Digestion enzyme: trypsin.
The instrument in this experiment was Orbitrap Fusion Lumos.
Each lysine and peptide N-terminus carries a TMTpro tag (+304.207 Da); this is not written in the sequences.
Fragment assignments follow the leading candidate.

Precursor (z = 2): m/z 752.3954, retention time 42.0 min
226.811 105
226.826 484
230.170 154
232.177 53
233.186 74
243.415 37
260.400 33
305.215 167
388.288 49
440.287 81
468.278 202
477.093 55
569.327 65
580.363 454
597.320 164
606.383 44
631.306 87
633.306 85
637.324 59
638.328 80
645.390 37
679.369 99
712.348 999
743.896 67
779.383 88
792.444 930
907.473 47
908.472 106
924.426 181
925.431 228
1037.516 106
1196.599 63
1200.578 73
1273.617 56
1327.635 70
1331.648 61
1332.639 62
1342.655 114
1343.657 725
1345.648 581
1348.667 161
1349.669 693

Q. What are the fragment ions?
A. y2 +KE at 580.363, y4 +PD at 792.444, y5 +D at 907.473, b1 +Y at 468.278, b2 +E at 597.320, b3 +D at 712.348, b5 +PD at 924.426, a1 at 440.287, a2 at 569.327, internal PDK at 645.390, intact tag at 305.215

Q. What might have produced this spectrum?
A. {"YEDPDKE": "very likely, 95%"}

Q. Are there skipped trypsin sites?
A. The sequence shows 1: after K6.

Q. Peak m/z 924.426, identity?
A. The signal at m/z 924.426 is annotated b5: the first 5 residues (YEDPD), charge 1+.